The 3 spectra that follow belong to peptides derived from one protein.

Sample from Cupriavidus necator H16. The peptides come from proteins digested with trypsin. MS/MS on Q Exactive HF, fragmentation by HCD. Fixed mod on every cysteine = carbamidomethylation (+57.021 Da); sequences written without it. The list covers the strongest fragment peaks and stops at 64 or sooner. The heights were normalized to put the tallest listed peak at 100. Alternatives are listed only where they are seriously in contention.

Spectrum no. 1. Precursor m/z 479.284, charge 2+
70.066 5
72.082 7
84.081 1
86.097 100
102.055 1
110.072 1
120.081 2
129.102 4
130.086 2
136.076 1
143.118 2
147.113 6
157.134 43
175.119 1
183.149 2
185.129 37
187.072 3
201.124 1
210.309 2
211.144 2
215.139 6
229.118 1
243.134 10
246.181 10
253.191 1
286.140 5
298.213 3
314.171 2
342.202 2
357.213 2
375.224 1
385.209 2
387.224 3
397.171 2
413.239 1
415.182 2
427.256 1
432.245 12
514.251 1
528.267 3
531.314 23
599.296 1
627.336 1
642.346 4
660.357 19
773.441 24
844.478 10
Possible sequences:
1. LALEVGEVK (99%)
Ion assignments: y1 (147.113) | y2 (246.181) | y3 (375.224) | y4 (432.245) | y5 (531.314) | y6 (660.357) | y7 (773.441) | y7^2+ (387.224) | y8 (844.478) | b2 (185.129) | b3 (298.213) | b4 (427.256) | y1-18 (129.102) | y1-17 (130.086) | y3-18 (357.213) | y6-18 (642.346) | a2 (157.134) | internal GE (187.072) | internal EV-28 (201.124) | internal LE-28 (215.139) | internal EV (229.118) | internal LE (243.134) | internal EVG (286.140) | internal ALE (314.171) | internal LEV (342.202) | internal VGEV (385.209) | internal ALEV (413.239) | internal EVGE (415.182) | V immonium (72.082) | K-17 immonium (84.081) | L/I immonium (86.097) | E immonium (102.055)

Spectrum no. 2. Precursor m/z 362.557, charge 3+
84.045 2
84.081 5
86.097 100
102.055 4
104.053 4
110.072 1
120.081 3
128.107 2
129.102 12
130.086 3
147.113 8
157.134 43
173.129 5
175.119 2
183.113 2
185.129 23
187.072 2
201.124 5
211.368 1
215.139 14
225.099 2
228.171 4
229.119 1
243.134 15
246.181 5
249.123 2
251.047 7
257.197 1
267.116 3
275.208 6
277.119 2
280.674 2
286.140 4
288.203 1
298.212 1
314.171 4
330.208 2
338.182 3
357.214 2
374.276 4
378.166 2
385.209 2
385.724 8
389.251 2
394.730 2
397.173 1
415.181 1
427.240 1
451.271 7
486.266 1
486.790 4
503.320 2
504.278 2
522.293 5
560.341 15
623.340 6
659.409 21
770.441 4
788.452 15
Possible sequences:
1. LALEVGEVKK (99%)
Ion assignments: y1 (147.113) | y2 (275.208) | y3 (374.276) | y4 (503.320) | y5 (560.341) | y5^2+ (280.674) | y6 (659.409) | y6^2+ (330.208) | y7 (788.452) | y7^2+ (394.730) | y8^2+ (451.271) | y9^2+ (486.790) | b2 (185.129) | b3 (298.212) | y1-18 (129.102) | y1-17 (130.086) | y2-18 (257.197) | y7-18 (770.441) | y7-18^2+ (385.724) | a2 (157.134) | internal GE (187.072) | internal EV-28 (201.124) | internal LE-28 (215.139) | internal VK (228.171) | internal EV (229.119) | internal LE (243.134) | internal EVG (286.140) | internal ALE (314.171) | internal EVK (357.214) | internal VGEV (385.209) | internal EVGE (415.181) | E-18 immonium (84.045) | K-17 immonium (84.081) | L/I immonium (86.097) | E immonium (102.055)

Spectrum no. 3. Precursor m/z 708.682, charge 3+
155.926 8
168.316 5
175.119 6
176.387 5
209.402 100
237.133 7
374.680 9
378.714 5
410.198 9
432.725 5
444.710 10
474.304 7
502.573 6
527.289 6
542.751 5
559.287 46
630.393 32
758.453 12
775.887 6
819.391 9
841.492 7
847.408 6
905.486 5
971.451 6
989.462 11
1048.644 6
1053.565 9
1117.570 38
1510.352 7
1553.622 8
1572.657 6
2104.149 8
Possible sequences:
1. VHHNLM[Oxidation]ASTPDM[Oxidation]QGVTVVR (99%)
Ion assignments: y1 (175.119) | y4 (474.304) | y6 (630.393) | y7 (758.453) | y8 (905.486) | y10 (1117.570) | y10^2+ (559.287) | b2 (237.133) | b6^2+ (374.680) | b7 (819.391) | b7^2+ (410.198) | y8-64 (841.492) | y10-64 (1053.565) | y10-64^2+ (527.289) | b8-18^2+ (444.710) | b9-18 (989.462)

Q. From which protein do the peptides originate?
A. Bifunctional chorismate mutase/prephenate dehydratase (pheA, Q0KDI2).

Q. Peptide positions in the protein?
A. LALEVGEVK (59-67), LALEVGEVKK (59-68), VHHNLMASTPDMQGVTVVR (199-217).

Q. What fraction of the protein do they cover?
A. Together they cover 29 out of 386 residues (8%).